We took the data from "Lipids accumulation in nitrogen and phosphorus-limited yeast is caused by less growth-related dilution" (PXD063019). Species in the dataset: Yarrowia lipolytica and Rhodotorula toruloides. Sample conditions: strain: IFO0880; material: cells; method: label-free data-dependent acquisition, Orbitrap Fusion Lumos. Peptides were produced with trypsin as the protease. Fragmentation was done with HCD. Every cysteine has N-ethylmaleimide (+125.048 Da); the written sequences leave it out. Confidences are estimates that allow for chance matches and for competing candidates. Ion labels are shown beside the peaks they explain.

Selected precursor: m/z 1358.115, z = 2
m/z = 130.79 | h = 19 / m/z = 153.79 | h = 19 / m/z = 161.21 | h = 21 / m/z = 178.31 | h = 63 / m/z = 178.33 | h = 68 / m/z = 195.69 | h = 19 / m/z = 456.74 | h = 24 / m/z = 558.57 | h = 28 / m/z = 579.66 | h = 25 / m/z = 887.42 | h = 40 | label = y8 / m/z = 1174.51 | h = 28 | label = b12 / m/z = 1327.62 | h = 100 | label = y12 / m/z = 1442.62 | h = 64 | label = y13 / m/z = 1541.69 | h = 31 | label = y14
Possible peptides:
  TTSAADGDEVNIVDPEDVGYQASFSK | 60%
  anything else | 40%